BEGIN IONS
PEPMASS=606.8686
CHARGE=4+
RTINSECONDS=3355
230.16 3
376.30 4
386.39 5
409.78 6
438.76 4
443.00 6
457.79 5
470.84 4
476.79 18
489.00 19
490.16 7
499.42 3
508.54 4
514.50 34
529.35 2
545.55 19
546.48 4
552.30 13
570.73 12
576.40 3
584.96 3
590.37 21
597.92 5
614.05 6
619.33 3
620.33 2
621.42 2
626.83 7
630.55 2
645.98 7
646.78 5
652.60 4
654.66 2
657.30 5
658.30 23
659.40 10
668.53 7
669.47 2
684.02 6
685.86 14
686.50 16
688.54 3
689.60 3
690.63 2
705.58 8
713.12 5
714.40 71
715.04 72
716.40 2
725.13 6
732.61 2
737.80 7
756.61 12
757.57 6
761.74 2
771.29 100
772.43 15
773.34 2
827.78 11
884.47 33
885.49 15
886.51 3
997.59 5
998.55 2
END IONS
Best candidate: [+229.1629]-GLEELLIGGSHLK[+229.1629]ENK[+229.1629] [99%]
Chemical formula: C100[13C]12H189N24[15N]3O31
Share of listed intensity explained: 58%
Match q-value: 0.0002
Species: Mus musculus
Order not fixed by the main ion series: G1-E3, G9-H11, E14-N15
Peak annotations: y1 at 376.30, y9(3+) at 476.79, y4(2+) at 489.00, y10(3+) at 514.50, b3 at 529.35, y5(2+) at 545.55, y11(3+) at 552.30, y3 at 619.33, b4 at 658.30, b4 isotope at 659.40, b11(2+) at 668.53, y8(2+) at 685.86, y9-H2O(2+) at 705.58, y9(2+) at 714.40, b5 or y10(2+) at 771.29, y11(2+) at 827.78, b6 at 884.47, b6 isotope at 885.49, b7 at 997.59, b7 isotope at 998.55

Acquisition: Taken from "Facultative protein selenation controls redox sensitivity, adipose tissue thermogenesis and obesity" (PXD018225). Species: Mus musculus. Digest: trypsin. Acquisition: CID on LTQ Orbitrap Velos. Expect fragment mass errors of up to 0.5 m/z.